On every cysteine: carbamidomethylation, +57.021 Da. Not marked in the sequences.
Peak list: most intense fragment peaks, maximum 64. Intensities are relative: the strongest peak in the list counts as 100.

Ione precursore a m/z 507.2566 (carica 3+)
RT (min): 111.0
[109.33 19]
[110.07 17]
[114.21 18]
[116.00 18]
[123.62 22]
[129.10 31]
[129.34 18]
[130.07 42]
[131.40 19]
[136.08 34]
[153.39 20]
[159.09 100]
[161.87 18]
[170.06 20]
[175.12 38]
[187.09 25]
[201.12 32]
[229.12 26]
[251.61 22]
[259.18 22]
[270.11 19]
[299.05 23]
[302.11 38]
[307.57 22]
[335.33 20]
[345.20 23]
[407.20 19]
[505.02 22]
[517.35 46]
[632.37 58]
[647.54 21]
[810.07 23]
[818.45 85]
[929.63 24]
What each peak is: 175.12 [y1+ +R] | 517.35 [y4+ +LTK] | 259.18 [y4++] | 632.37 [y5+ +D] | 818.45 [y6+ +W] | 229.12 [b2+ +LD] | 201.12 [a2+] | 302.11 [int(DW)] | 159.09 [imm(W)]
Candidate sequences:
  LDWDTAWDLTKR	0.90
Modifications: none; Molecular formula: C69H102N18O21; Mass error: +0.8 ppm; Cleavages seen: 5 of 11; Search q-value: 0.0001; Organism: Sparus aurata

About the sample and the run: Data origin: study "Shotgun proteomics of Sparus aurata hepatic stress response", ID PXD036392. The sample comes from Sparus aurata. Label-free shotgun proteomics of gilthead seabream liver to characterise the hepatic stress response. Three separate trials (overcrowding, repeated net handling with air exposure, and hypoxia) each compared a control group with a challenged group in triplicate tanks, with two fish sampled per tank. The sample: material: liver; trial: overcrowding; time: 54 days. Digestion of the proteins employed trypsin. Data acquired on Q Exactive.